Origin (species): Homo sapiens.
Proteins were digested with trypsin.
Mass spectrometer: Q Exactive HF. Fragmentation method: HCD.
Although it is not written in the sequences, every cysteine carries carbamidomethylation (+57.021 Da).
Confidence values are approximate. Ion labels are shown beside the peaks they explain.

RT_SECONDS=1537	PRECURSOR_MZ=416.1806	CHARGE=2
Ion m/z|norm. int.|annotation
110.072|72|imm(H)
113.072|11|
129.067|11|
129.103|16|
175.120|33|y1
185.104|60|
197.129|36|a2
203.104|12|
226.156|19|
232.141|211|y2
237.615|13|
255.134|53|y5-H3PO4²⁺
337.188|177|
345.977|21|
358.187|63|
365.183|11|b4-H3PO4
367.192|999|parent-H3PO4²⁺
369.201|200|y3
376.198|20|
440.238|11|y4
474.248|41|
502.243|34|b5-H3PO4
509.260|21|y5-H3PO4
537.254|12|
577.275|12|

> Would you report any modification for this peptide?
Yes, the peptide bears cyclisation to pyroglutamate on the N-terminus and phosphorylation on S3.

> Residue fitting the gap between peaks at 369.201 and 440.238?
Observed difference: 71.037. Matching residue: alanine (A). Residue mass: 71.037.

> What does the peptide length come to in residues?
7 residues in total.

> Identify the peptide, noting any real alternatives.
#1 (-17.03)-QIS(+79.97)AHGR [confident]

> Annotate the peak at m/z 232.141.
You are looking at y2 at m/z 232.141, which corresponds to the last 2 residues (GR), charge 1+.

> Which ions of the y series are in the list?
y1, y2, y3 and y4.

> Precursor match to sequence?
The mass error is +3.6 ppm, as the calculated m/z is 416.1791.

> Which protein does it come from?
Serine/threonine-protein kinase DCLK2 (DCLK2, Q8N568), residues 353 to 359.